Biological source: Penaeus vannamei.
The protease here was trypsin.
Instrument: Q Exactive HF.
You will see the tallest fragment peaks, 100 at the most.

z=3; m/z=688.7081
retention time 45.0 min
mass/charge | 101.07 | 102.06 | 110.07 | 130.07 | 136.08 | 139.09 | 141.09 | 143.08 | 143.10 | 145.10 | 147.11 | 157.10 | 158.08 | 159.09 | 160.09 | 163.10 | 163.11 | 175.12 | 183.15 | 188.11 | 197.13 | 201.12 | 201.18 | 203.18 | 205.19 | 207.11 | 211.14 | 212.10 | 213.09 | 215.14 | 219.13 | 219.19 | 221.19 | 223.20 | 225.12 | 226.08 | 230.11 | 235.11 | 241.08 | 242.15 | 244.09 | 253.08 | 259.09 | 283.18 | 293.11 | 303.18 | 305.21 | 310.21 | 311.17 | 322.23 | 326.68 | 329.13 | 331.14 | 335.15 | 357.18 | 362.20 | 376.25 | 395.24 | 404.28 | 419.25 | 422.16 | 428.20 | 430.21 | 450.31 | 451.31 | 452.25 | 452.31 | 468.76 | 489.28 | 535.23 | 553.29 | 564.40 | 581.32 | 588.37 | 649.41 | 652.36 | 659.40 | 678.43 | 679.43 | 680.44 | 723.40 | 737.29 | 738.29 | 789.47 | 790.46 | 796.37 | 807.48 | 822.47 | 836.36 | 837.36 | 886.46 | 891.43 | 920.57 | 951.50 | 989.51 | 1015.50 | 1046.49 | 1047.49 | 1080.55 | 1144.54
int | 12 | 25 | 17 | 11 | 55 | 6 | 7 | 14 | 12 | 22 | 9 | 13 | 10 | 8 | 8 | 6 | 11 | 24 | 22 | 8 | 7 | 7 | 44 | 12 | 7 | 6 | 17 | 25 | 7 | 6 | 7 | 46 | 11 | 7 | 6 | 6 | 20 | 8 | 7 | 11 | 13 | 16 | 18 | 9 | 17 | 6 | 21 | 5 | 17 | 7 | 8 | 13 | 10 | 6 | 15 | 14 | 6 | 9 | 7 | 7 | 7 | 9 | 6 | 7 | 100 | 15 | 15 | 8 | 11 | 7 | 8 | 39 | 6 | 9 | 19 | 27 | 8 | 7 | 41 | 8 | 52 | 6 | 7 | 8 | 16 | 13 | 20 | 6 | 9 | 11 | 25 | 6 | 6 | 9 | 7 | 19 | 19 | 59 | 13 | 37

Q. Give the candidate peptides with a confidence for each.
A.
  [iTRAQ8plex]-M[Oxidation]TVAYEELQDLK[iTRAQ8plex] [99%]

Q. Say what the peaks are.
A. y1 451.31, y2 564.40, y3 679.43, y4 807.48, y5 920.57, b2 553.29, b3 652.36, b4 723.40, b5 886.46, b6 1015.50, b7 1144.54, y4-H2O 789.47, y4-NH3 790.46, y4-H2O^2 395.24, y7-NH3^2 581.32, b3-CH4SO 588.37, b4-CH4SO 659.40, b6-CH4SO 951.50, b7-CH4SO 1080.55, internal LQD 357.18, internal YEE 422.16, immonium Q 101.07, immonium E 102.06, immonium Y 136.08

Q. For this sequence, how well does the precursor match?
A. The calculated value is m/z 688.7096, and the resulting error is -2.2 ppm.

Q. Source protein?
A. Dynein heavy chain, cytoplasmic (C7M84_025389, A0A3R7PSP3), residues 1296 to 1307.